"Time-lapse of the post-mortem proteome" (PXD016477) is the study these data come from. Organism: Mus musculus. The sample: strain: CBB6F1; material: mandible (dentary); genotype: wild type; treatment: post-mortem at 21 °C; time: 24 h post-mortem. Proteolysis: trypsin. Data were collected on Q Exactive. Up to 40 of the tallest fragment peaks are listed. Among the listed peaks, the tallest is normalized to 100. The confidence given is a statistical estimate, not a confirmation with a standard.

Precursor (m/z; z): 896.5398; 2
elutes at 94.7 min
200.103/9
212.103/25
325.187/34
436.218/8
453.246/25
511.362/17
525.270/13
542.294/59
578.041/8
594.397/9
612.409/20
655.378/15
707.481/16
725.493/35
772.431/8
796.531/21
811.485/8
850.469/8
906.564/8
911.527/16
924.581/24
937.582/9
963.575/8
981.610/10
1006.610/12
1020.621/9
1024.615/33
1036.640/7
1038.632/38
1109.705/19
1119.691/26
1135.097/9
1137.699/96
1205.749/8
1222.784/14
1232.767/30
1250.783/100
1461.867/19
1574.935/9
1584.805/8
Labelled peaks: [(542.294, "y5"), (655.378, "y6"), (511.362, "b5"), (612.409, "b6"), (725.493, "b7"), (796.531, "b8"), (924.581, "b9"), (981.610, "b10"), (1038.632, "b11"), (1137.699, "b12"), (1250.783, "b13"), (200.103, "y2-H2O"), (525.270, "y5-NH3"), (594.397, "b6-H2O"), (707.481, "b7-H2O"), (1020.621, "b11-H2O"), (1119.691, "b12-H2O"), (1232.767, "b13-H2O"), (1109.705, "a12"), (1222.784, "a13"), (212.103, "internal PN"), (325.187, "internal LPN"), (453.246, "internal PNIQ")]
Candidates: {"LLGKVTIAQGGVLPNIQA": 0.99}
Molecular formula: C81H142N22O23
Explained intensity: 78%
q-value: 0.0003
Peptide ends: one end was not made by the enzyme